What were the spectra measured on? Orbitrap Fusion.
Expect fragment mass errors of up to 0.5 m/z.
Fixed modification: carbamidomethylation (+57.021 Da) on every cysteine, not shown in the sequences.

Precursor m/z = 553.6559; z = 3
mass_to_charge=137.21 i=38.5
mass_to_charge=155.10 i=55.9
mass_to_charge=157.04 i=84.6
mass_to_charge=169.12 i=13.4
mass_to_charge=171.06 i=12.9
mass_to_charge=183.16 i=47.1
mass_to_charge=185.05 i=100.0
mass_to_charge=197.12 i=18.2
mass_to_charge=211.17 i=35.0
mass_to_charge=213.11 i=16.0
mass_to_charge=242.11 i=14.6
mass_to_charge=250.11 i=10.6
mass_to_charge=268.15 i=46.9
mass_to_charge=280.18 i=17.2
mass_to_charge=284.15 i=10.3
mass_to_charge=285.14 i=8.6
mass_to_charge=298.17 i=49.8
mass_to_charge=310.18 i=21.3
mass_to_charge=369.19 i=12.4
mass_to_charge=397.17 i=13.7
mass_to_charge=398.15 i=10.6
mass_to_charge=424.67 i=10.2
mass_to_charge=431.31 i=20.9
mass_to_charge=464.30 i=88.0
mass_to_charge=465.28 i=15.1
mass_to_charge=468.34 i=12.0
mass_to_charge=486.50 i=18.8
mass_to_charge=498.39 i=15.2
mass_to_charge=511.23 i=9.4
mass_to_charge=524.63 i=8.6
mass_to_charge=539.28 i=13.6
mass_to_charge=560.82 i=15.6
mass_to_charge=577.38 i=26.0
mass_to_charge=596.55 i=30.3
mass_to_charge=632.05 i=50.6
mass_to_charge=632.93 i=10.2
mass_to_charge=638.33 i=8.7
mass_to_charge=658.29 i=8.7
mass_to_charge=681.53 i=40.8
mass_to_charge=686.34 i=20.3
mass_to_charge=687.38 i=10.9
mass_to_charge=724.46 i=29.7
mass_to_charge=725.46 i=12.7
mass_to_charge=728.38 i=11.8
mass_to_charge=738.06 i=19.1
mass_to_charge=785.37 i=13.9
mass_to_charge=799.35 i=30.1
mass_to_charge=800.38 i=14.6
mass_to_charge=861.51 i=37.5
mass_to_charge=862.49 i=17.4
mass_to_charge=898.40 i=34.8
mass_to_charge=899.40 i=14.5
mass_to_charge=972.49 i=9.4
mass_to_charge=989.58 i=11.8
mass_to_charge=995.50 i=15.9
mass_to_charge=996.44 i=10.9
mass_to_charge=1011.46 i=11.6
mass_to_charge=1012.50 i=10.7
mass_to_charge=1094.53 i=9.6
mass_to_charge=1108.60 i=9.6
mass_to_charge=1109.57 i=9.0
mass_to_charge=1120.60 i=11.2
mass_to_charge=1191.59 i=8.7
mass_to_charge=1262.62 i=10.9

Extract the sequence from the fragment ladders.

Precursor (3+) at m/z 553.6559: neutral mass 1657.946 Da.

y-ion series, C-terminus onward, starting at 19.018 (water plus a proton):
y? 155.10: +136.08 = unidentified residues
y? 268.15: +113.05 = L/I
y? 464.30: +196.15 = perhaps P + V (order unknown)
y? 577.38: +113.08 = L/I
y? 724.46: +147.08 = F
y? 861.51: +137.05 = H
y? 989.58: +128.07 = K/Q
y? 1120.60: +131.02 = M
y? 1191.59: +70.99 = A
y? 1262.62: +71.03 = A
MH+ minus the last y ion: 396.33 = unidentified residues

b series | from N-terminus | start H+ (1.007):
b2 185.05: +184.04 = perhaps A + L/I, or P + S (order unknown)
b3 298.17: +113.12 = L/I
b4 397.17: +99.00 = V
b6 539.28: +142.11 = a mass that would fit A + A

These steps get as far as <184.04>LVAAM(K/Q)HFL<196.15>L<136.08>, leaving the gaps open. L = Leu or Ile.

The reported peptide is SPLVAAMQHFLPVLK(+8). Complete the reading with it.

SP weighs 184.085, for the gap of 184.04.
PV weighs 196.121, for the gap of 196.15.
K(+8) weighs 136.109, for the gap of 136.08.
Whole peptide: calculated 1657.947 Da, measured 1657.946.

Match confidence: 99%
Ion assignments: y1 155.10; a2 157.04; b2 185.05; y2 268.15; b3-H2O 280.18; b3 298.17; a4 369.19; b4 397.17; y7++ 431.31; y4 464.30; y4 isotope 465.28; b5 or b9++ 468.34; y14+++ 524.63; b6 539.28; y9++ 560.82; y5 577.38; y10++ 596.55; y11++ 632.05; y12++ 681.53; y6 724.46; y6 isotope 725.46; y13++ 738.06; y7 861.51; y7 isotope 862.49; y8 989.58; y9 1120.60; y10 1191.59; y11 1262.62